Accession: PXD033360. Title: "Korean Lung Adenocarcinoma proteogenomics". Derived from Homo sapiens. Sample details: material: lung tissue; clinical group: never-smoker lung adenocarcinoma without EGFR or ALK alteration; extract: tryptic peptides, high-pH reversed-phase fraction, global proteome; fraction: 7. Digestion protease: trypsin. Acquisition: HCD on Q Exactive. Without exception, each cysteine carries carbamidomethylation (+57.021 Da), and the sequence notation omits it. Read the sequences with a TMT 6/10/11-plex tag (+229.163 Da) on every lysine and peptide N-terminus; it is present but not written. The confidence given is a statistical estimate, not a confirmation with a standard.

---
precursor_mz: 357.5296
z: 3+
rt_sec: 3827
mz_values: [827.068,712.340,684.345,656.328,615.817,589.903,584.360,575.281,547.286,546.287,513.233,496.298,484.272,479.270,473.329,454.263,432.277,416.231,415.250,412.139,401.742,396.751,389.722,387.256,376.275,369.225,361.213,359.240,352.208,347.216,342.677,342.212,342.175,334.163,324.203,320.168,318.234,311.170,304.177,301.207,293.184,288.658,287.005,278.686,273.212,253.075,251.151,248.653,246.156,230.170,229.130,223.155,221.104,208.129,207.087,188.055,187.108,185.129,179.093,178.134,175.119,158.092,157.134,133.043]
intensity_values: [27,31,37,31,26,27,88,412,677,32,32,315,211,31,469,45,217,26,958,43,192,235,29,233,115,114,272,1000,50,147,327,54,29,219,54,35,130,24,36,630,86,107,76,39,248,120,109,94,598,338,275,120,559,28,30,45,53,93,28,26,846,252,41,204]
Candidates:
- ANCHLAR: 99%
PTMs: only the fixed ones
Theoretical neutral mass: 1069.5654 Da
Explained intensity: 64%
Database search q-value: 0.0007
Protein: Serotransferrin (TF, P02787)
Observed mass: 1069.567 Da
Cleavage: one end was not made by the enzyme
Ions assigned: 133.04 (Imm-C(cam)); 157.13 (internal-LA-28); 158.09 (y1-17); 175.12 (y1); 185.13 (internal-LA); 223.16 (internal-HL-28); 229.13 (y2-17); 230.17 (cleaved tag); 246.16 (y2); 248.65 (y4(2+)); 251.15 (internal-HL); 273.21 (a1); 301.21 (b1); 342.21 (y3-17); 359.24 (y3); 387.26 (a2); 412.14 (internal-NCH); 415.25 (b2); 479.27 (y4-17); 496.30 (y4); 547.29 (a3); 575.28 (b3); 656.33 (y5); 684.35 (a4); 712.34 (b4)